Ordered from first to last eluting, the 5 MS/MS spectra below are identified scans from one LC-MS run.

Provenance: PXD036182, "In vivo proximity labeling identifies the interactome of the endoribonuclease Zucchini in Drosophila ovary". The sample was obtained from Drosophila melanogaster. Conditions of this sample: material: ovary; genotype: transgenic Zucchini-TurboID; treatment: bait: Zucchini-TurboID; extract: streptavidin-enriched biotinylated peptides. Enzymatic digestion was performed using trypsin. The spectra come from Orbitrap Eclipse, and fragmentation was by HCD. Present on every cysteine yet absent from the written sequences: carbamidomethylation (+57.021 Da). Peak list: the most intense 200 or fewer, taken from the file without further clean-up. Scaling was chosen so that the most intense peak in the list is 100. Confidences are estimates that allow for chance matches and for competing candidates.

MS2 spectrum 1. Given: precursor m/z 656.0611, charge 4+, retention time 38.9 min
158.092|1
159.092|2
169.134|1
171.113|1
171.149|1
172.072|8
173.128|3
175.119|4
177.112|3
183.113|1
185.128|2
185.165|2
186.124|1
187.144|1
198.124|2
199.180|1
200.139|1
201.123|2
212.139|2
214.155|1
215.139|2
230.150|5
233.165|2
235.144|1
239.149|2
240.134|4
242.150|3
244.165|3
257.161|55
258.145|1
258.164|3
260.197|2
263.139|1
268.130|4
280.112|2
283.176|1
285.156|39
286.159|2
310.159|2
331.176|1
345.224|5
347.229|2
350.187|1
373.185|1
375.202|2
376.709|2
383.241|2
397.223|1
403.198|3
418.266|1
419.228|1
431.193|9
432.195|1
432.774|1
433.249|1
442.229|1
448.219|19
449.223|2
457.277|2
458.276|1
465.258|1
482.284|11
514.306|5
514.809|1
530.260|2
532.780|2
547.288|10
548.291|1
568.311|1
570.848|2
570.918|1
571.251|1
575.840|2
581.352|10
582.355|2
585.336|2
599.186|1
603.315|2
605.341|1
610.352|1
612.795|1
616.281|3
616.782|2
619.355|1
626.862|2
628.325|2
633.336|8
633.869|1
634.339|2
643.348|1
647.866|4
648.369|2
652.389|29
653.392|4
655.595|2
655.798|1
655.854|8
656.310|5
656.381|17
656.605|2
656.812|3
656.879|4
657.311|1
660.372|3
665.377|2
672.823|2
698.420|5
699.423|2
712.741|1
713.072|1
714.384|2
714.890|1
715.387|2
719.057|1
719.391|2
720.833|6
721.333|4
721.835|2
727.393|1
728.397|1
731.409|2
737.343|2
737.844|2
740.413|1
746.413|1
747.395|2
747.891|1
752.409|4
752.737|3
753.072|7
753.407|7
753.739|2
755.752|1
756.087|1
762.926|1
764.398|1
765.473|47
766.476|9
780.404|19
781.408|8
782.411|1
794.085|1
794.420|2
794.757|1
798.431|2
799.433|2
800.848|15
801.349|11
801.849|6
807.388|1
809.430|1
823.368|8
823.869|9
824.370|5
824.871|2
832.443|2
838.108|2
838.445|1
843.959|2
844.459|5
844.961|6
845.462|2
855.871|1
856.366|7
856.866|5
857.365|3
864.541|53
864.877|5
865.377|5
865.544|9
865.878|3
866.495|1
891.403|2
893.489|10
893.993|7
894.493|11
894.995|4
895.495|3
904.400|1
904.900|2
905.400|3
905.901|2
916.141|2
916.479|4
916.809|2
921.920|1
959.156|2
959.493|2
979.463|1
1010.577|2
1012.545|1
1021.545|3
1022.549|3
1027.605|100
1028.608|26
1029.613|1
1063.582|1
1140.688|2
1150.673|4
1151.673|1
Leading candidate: DTRLFFLQCESCGSRCSVASIK
Estimated confidence: fairly confident, 90%
Calculated mass: 2620.2196 Da
Taxon: Drosophila melanogaster
Peaks accounted for: 780.404 is b6; 800.848 is y14 2+; 801.349 is y14 2+ M+1; 893.489 is b7; 633.336 is b5; 781.408 is b6 M+1; 856.366 is y15-NH3 2+; 801.849 is y14 2+ M+2; 720.833 is y13 2+; 856.866 is y15-NH3 2+ M+1; 752.409 is a6; 721.333 is y13 2+ M+1; 1021.545 is b8; 1022.549 is b8 M+1; 857.365 is y15-NH3 2+ M+2; 634.339 is b5 M+1; 721.835 is y13 2+ M+2; 201.123 is y4-NH3 2+; 532.780 is y10 2+; 347.229 is y3; 260.197 is y2; 782.411 is b6 M+2; 764.398 is y7; 855.871 is y15-H2O 2+; 418.266 is y4; 605.341 is a5; 612.795 is y11 2+; 373.185 is b3

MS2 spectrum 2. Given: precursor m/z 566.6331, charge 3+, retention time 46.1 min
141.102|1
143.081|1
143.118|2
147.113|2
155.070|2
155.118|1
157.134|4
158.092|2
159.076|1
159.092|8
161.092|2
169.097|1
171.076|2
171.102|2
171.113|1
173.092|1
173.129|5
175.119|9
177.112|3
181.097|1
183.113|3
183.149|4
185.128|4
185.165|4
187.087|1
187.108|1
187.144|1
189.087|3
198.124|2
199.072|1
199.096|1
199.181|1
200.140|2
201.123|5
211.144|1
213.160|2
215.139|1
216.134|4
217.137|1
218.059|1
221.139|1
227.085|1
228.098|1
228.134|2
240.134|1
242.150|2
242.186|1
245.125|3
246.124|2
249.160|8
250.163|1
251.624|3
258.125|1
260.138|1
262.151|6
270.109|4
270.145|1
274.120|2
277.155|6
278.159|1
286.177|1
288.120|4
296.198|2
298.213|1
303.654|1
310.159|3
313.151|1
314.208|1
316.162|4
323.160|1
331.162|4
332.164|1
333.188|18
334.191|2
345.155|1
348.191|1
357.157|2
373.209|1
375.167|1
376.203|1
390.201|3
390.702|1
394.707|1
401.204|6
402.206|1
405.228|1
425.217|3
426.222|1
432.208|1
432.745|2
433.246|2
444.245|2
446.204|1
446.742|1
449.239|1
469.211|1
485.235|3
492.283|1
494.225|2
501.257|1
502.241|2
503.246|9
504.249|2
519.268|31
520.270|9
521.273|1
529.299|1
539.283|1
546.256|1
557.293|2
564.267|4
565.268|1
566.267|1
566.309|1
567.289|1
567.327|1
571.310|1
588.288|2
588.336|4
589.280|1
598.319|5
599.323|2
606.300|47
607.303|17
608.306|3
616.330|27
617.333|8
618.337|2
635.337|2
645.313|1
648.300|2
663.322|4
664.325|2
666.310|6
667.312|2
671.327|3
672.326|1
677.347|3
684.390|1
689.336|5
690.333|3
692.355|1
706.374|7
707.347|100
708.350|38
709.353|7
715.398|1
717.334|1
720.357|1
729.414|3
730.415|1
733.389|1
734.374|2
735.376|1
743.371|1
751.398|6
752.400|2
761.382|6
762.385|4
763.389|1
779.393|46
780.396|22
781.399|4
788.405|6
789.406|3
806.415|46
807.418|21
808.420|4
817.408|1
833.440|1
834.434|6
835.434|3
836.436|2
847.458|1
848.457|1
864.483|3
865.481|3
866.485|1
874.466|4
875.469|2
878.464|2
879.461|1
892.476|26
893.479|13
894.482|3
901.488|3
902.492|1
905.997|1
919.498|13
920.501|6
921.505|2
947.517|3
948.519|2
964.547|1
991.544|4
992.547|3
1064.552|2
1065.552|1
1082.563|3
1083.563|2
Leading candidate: SKDTAIYLVTSWASR
Estimated confidence: confident, 99%
Calculated mass: 1696.8784 Da
Taxon: Drosophila melanogaster
Peaks accounted for: 707.347 is y6; 606.300 is y5; 779.393 is b7; 806.415 is y7; 708.350 is y6 M+1; 519.268 is y4; 616.330 is b6; 892.476 is b8; 780.396 is b7 M+1; 807.418 is y7 M+1; 333.188 is y3; 607.303 is y5 M+1; 893.479 is b8 M+1; 919.498 is y8; 520.270 is y4 M+1; 175.119 is y1; 503.246 is b5; 159.092 is immonium W; 617.333 is b6 M+1; 249.160 is int(IY-CO); 709.353 is y6 M+2; 277.155 is int(IY); 761.382 is b7-H2O; 262.151 is y2; 788.405 is y7-H2O; 920.501 is y8 M+1; 751.398 is a7; 401.204 is int(DTAI); 201.123 is int(VT); 173.129 is int(VT-CO); 689.336 is y6-H2O; 157.134 is int(AI-CO); 185.165 is int(LV-CO); 808.420 is y7 M+2; 288.120 is int(DTA); 991.544 is b9; 185.128 is int(AI); 762.385 is b7-H2O M+1; 874.466 is b8-H2O; 270.109 is int(DTA-H2O); 588.336 is a6; 216.134 is b2; 781.399 is b7 M+2; 316.162 is y3-NH3; 331.162 is b3; 864.483 is a8; 865.481 is a8 M+1; 1082.563 is y9; 390.201 is b7 2+; 189.087 is int(TS); 245.125 is y2-NH3; 894.482 is b8 M+2; 485.235 is b5-H2O; 789.406 is y7-H2O M+1; 901.488 is y8-H2O; 183.113 is int(VT-H2O); 608.306 is y5 M+2; 251.624 is y4-NH3 2+; 992.547 is b9 M+1; 158.092 is y1-NH3; 752.400 is a7 M+1; 161.092 is int(TS-CO); 334.191 is y3 M+1; 213.160 is int(LV); 246.124 is int(SW-CO); 588.288 is y5-H2O; 1083.563 is y9 M+1; 502.241 is y4-NH3; 274.120 is int(SW); 875.469 is b8-H2O M+1; 504.249 is b5 M+1; 171.076 is int(TS-H2O); 618.337 is b6 M+2; 1064.552 is y9-H2O; 921.505 is y8 M+2; 357.157 is int(TSW-H2O); 296.198 is int(LVT-H2O); 198.124 is b2-H2O; 390.702 is b7 2+ M+1; 446.204 is int(TSWA); 394.707 is y7-H2O 2+; 260.138 is y4 2+; 521.273 is y4 M+2; 432.208 is b4; 348.191 is int(AIY); 375.167 is int(TSW); 1065.552 is y9-H2O M+1; 449.239 is int(TAIY); 278.159 is int(IY) M+1; 902.492 is y8-H2O M+1; 313.151 is b3-H2O; 866.485 is a8 M+2; 217.137 is b2 M+1; 286.177 is int(TAI); 173.092 is int(TA); 446.742 is b8 2+; 332.164 is b3 M+1; 159.076 is int(AS); 314.208 is int(LVT); 250.163 is int(IY-CO) M+1; 345.155 is int(SWA); 402.206 is int(DTAI) M+1; 303.654 is y5 2+; 258.125 is int(WA); 763.389 is b7-H2O M+2; 501.257 is y4-H2O

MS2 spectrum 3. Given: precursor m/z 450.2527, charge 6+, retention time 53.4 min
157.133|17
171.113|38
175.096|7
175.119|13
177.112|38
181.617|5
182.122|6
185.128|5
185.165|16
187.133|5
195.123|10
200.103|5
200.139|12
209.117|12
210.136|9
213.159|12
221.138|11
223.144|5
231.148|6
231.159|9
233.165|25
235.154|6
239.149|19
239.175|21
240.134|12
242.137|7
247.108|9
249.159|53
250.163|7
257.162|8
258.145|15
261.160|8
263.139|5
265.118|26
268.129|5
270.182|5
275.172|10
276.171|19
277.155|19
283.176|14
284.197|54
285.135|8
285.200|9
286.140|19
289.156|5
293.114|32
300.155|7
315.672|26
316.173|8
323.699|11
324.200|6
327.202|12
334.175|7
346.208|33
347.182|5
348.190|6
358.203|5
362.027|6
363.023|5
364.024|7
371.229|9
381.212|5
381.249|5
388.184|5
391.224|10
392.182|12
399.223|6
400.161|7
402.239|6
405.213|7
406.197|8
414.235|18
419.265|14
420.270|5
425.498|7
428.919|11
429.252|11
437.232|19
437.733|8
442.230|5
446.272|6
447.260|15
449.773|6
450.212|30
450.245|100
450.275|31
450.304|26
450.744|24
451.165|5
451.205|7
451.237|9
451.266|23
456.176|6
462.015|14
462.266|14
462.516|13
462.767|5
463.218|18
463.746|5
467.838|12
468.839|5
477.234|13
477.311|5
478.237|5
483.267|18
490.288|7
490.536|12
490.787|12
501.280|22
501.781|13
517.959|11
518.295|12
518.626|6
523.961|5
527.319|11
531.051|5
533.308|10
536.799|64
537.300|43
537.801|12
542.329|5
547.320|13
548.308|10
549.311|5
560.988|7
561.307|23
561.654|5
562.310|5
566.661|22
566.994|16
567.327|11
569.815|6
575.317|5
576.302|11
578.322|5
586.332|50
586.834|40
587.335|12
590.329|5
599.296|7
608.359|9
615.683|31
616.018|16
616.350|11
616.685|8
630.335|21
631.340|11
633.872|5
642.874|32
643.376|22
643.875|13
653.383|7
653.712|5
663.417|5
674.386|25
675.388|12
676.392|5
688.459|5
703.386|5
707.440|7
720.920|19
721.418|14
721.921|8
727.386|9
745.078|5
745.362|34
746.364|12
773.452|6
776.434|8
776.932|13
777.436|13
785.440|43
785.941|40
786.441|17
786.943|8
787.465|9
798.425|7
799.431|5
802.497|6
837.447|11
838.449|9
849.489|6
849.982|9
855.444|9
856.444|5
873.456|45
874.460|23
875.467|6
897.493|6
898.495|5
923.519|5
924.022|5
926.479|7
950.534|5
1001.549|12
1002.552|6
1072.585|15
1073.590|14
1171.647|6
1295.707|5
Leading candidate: VAIYEYLFKEGVIVAKKDFHAQK
Estimated confidence: confident, 99%
Calculated mass: 2695.4738 Da
Peaks accounted for: 536.799 is y9 2+; 284.197 is b3; 249.159 is int(IY-CO); 586.332 is y10 2+; 873.456 is y7; 537.300 is y9 2+ M+1; 785.440 is y14 2+; 586.834 is y10 2+ M+1; 785.941 is y14 2+ M+1; 171.113 is b2; 745.362 is y6; 346.208 is y3; 293.114 is int(YE); 642.874 is y11 2+; 615.683 is y16 3+; 265.118 is int(YE-CO); 315.672 is y5 2+; 233.165 is int(LF-CO); 874.460 is y7 M+1; 501.280 is y8 2+; 566.661 is y15 3+; 643.376 is y11 2+ M+1; 630.335 is y5; 720.920 is y13 2+; 286.140 is int(EGV); 276.171 is int(FK); 437.232 is y7 2+; 277.155 is int(IY); 483.267 is y4; 414.235 is int(KEGV); 157.133 is int(AI-CO); 786.441 is y14 2+ M+2; 185.165 is int(VI-CO); 566.994 is y15 3+ M+1; 616.018 is y16 3+ M+1; 1072.585 is y9; 258.145 is y2-NH3; 447.260 is b4; 1073.590 is y9 M+1; 721.418 is y13 2+ M+1; 419.265 is a4; 643.875 is y11 2+ M+2; 776.932 is y14-NH3 2+; 501.781 is y8 2+ M+1; 777.436 is y14-NH3 2+ M+1; 477.234 is int(AIYE); 518.295 is int(LFKE); 746.364 is y6 M+1; 587.335 is y10 2+ M+2; 213.159 is int(VI); 200.139 is int(AK); 537.801 is y9 2+ M+2; 1001.549 is y8; 567.327 is y15 3+ M+2; 616.350 is y16 3+ M+2; 631.340 is y5 M+1; 576.302 is b5; 429.252 is b4-H2O; 428.919 is y11 3+; 548.308 is a5; 391.224 is y10 3+; 275.172 is y2; 855.444 is y7-H2O; 285.200 is b3 M+1; 285.135 is int(FH); 776.434 is y14-H2O 2+; 786.943 is y14 2+ M+3; 721.921 is y13 2+ M+2; 257.162 is y2-H2O; 437.733 is y7 2+ M+1; 261.160 is int(LF); 316.173 is y5 2+ M+1; 616.685 is y16 3+ M+3; 406.197 is int(IYE); 250.163 is int(IY-CO) M+1; 653.383 is y17 3+; 405.213 is int(FKE); 242.137 is y4 2+; 400.161 is int(DFH); 1002.552 is y8 M+1; 399.223 is int(EGVI); 875.467 is y7 M+2; 849.489 is y15 2+; 348.190 is int(AIY); 456.176 is int(YEY); 1171.647 is y10; 478.237 is int(AIYE) M+1; 185.128 is int(AI); 388.184 is int(IYE-H2O); 420.270 is a4 M+1; 549.311 is a5 M+1; 358.203 is y9 3+; 523.961 is y14 3+; 653.712 is y17 3+ M+1; 856.444 is y7-H2O M+1; 200.103 is int(AQ); 270.182 is int(GVI); 633.872 is y11-H2O 2+; 268.129 is int(EGV-H2O)

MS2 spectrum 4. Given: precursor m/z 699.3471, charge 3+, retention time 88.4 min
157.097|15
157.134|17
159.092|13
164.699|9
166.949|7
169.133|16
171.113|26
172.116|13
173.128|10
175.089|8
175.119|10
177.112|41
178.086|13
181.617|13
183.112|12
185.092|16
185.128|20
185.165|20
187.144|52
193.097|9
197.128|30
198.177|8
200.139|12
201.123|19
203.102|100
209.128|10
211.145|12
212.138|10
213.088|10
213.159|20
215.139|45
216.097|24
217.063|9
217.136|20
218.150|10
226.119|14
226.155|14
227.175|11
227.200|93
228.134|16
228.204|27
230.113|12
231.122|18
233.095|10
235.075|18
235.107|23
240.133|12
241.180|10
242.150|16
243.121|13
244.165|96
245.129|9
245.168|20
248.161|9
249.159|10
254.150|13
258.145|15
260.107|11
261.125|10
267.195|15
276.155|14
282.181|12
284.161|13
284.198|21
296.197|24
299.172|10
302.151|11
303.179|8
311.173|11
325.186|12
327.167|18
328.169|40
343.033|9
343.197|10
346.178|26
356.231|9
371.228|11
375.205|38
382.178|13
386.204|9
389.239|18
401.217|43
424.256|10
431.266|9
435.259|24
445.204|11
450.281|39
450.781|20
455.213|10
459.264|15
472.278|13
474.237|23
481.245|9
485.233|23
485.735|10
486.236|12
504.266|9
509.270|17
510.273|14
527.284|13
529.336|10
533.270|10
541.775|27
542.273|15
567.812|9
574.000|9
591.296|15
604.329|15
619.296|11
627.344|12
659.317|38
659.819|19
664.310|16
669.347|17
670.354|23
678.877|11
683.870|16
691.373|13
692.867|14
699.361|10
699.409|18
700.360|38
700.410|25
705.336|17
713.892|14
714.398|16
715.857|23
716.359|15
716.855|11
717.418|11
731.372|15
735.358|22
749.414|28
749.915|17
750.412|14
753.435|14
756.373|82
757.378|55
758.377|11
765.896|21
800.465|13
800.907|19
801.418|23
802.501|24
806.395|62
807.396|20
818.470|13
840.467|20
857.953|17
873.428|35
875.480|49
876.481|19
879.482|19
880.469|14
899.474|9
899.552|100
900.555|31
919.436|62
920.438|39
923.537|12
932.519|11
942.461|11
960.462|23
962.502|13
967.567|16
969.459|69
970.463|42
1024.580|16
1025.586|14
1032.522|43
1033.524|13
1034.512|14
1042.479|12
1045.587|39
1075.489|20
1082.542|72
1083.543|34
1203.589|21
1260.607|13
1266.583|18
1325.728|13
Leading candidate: ITMLSQGVSM[Oxidation]LYSFFMPK
Estimated confidence: confident, 99%
Calculated mass: 2095.0192 Da
Taxon: Drosophila melanogaster
Peaks accounted for: 244.165 is y2; 756.373 is y6; 919.436 is y7; 757.378 is y6 M+1; 187.144 is a2; 215.139 is b2; 1032.522 is y8; 328.169 is b3-H2O; 920.438 is y7 M+1; 375.205 is y3; 197.128 is b2-H2O; 346.178 is b3; 245.168 is y2 M+1; 1266.583 is y10; 669.347 is y5; 459.264 is b4; 731.372 is b7; 226.155 is y2-H2O; 1033.524 is y8 M+1; 382.178 is int(SFF); 758.377 is y6 M+2; 504.266 is y4-H2O; 899.474 is b9-H2O; 431.266 is a4; 386.204 is int(LSQG)

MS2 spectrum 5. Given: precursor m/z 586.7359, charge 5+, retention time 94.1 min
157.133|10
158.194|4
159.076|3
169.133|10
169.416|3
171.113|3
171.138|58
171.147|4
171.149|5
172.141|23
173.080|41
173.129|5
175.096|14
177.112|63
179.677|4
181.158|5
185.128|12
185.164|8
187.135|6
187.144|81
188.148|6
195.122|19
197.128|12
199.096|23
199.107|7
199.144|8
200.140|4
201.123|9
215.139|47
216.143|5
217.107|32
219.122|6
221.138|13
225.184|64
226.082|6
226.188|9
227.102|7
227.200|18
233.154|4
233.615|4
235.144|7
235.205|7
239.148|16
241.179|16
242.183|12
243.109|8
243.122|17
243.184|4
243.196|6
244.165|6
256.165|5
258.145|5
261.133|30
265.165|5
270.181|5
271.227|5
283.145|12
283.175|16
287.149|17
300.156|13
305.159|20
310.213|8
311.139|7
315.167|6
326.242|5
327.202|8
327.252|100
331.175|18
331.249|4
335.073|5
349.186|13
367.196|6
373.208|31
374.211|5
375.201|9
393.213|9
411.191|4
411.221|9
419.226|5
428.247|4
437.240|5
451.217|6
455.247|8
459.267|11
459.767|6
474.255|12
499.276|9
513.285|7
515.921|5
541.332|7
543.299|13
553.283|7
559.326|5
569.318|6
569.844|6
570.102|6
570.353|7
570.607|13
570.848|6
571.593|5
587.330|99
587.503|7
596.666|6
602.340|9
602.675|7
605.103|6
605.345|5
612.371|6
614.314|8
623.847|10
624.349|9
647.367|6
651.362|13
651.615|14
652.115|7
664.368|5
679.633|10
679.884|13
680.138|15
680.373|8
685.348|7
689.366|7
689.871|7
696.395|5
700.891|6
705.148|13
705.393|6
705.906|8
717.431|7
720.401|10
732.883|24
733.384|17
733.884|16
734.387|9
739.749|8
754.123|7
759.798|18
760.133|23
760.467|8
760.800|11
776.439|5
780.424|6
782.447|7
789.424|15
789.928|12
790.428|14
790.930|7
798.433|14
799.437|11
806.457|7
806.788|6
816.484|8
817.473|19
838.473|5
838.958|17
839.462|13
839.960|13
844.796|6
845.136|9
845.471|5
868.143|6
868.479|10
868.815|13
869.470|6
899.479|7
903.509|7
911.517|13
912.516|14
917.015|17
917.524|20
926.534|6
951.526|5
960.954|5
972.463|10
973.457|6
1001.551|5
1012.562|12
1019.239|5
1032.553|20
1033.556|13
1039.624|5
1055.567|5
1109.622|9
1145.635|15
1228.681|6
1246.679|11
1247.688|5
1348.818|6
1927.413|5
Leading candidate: LTLADAKDLAIKVLSMTLDTTKLTPEK
Estimated confidence: confident, 99%
Calculated mass: 2928.6457 Da
Taxon: Drosophila melanogaster
Peaks accounted for: 187.144 is a2; 215.139 is b2; 373.208 is y3; 732.883 is y13 2+; 1032.553 is y9; 838.958 is y15 2+; 733.384 is y13 2+ M+1; 239.148 is y6 3+; 733.884 is y13 2+ M+2; 1145.635 is y10; 789.424 is y14 2+; 790.428 is y14 2+ M+2; 839.462 is y15 2+ M+1; 1033.556 is y9 M+1; 839.960 is y15 2+ M+2; 868.815 is y24 3+ M+2; 300.156 is int(LAD); 474.255 is y4; 197.128 is b2-H2O; 789.928 is y14 2+ M+1; 1012.562 is b10; 459.267 is y8 2+; 1246.679 is y11; 868.479 is y24 3+ M+1; 623.847 is y11 2+; 602.340 is y16 3+; 624.349 is y11 2+ M+1; 734.387 is y13 2+ M+3; 310.213 is b3-H2O; 816.484 is y7; 739.749 is y20 3+; 689.366 is y12 2+; 782.447 is y21 3+; 790.930 is y14 2+ M+3; 689.871 is y12 2+ M+1; 602.675 is y16 3+ M+1; 1228.681 is y11-H2O; 868.143 is y24 3+; 705.393 is b20 3+; 780.424 is y14-H2O 2+; 315.167 is int(DAK); 188.148 is a2 M+1; 459.767 is y8 2+ M+1; 374.211 is y3 M+1; 696.395 is b7-NH3; 216.143 is b2 M+1; 258.145 is y2-H2O; 1247.688 is y11 M+1; 428.247 is int(AKDL)